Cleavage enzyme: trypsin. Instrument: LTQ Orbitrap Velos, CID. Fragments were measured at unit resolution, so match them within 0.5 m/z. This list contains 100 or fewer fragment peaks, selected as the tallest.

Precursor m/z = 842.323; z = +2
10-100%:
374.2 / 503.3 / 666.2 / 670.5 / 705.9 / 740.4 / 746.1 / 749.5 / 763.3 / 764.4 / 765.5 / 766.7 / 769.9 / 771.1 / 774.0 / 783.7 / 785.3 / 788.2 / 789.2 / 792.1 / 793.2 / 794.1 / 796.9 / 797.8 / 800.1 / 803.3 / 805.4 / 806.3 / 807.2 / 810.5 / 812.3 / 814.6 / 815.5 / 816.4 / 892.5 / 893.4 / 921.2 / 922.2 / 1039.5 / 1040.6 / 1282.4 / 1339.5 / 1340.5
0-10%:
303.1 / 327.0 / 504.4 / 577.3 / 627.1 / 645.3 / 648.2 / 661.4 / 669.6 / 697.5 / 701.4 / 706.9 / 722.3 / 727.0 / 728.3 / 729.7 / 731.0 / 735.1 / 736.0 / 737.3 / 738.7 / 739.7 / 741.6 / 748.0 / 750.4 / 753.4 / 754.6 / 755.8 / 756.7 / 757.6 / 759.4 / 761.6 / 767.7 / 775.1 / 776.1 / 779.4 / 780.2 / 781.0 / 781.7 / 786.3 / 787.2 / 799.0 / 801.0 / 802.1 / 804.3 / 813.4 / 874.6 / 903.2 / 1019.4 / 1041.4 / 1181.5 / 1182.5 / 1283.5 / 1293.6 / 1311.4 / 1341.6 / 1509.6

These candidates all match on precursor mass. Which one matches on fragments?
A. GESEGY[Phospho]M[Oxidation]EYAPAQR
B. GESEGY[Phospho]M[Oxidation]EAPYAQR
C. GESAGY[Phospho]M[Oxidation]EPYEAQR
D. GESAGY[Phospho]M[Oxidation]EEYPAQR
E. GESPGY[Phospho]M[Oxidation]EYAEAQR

C, peptide GESAGY[Phospho]M[Oxidation]EPYEAQR.

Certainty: 99%
Annotation: 303.1 -> y2 | 374.2 -> y3 | 503.3 -> y4 | 666.2 -> y5 | 763.3 -> y6 | 892.5 -> y7 | 1039.5 -> y8 | 1282.4 -> y9 | 1339.5 -> y10 | 670.5 -> y10 2+ | 705.9 -> y11 2+ | 749.5 -> y12 2+ | 645.3 -> b6 | 792.1 -> b7 | 921.2 -> b8 | 1181.5 -> b10 | 1509.6 -> b13 | 648.2 -> y5-H2O | 627.1 -> b6-H2O | 903.2 -> b8-H2O | 504.4 -> y4 13C | 764.4 -> y6 13C | 893.4 -> y7 13C | 922.2 -> b8 13C | 1040.6 -> y8 13C | 1182.5 -> b10 13C | 1283.5 -> y9 13C | 1340.5 -> y10 13C